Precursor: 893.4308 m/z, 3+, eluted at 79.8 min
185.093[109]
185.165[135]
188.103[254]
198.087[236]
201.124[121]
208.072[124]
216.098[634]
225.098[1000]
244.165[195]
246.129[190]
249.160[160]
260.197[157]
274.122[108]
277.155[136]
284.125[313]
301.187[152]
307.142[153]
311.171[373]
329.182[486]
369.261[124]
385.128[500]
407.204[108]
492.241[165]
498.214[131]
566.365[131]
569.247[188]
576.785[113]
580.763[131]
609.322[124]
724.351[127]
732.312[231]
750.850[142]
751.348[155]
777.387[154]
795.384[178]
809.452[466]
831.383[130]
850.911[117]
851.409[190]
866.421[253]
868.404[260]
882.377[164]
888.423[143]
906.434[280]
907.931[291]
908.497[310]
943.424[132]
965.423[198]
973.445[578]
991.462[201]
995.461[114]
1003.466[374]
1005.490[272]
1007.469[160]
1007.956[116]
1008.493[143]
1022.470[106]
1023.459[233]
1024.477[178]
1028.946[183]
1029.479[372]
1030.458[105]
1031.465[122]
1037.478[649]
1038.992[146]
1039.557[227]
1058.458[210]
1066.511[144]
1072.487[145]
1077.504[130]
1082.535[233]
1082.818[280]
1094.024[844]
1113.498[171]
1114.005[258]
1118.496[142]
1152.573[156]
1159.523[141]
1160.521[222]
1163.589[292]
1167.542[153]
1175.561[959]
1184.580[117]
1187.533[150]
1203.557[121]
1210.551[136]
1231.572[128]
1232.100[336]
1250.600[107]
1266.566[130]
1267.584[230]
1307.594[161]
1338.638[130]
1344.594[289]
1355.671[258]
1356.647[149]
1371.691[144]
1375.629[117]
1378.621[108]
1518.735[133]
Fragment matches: 569.247 (y4), 732.312 (y5), 831.383 (y6), 1003.466 (y8), 850.911 (y14(2+)), 907.931 (y15(2+)), 973.445 (y16(2+)), 1037.478 (y17(2+)), 1094.024 (y18(2+)), 1175.561 (y19(2+)), 1232.100 (y20(2+)), 216.098 (b2), 329.182 (b3), 492.241 (b4), 198.087 (b2-18), 311.171 (b3-18), 188.103 (a2), 301.187 (a3), 851.409 (y14(2+) iso1)
Proposed peptides:
#1 NTLYLQMNNLRAE[+57.0215]GTAVYYC[+57.0215]AR, moderate

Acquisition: Material from Homo sapiens was analysed. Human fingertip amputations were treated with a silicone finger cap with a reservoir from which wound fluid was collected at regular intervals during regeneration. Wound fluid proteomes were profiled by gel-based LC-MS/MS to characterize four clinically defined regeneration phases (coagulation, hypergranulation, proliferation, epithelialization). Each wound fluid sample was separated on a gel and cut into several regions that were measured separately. Sample details: material: wound fluid; clinical group: fingertip amputation wound; treatment: silicone finger cap. Proteins were subjected to digestion with trypsin. Data were collected on Q Exactive HF.